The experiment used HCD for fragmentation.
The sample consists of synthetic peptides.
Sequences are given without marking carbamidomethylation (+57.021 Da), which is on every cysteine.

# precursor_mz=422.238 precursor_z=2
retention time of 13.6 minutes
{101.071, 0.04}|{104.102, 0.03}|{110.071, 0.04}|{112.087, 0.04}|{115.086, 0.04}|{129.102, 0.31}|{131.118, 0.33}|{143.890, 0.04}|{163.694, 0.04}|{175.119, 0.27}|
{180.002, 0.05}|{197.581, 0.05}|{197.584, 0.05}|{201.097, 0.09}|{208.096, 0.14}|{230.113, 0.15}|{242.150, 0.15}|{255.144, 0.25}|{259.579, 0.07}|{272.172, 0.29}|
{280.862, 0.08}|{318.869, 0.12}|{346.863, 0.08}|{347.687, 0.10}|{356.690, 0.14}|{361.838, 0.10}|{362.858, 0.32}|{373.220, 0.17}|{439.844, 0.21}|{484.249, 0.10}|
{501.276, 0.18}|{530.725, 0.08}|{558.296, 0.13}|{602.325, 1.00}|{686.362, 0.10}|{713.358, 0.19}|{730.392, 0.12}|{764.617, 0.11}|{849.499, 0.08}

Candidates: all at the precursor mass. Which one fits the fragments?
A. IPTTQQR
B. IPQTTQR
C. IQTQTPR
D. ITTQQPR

Selected: C, IQTQTPR. Count of matched b and y ions: 2 for A, 2 for B, 6 for C and 3 for D.

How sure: confident, 99%
Fragment assignments: 101.071 = immonium Q; 112.087 = immonium R-NH3; 175.119 = y1+; 230.113 = QT internal; 242.150 = b2+; 255.144 = y2-NH3+; 272.172 = y2+; 356.690 = y6-H2O++; 373.220 = y3+; 484.249 = y4-NH3+; 501.276 = y4+; 602.325 = y5+; 713.358 = y6-NH3+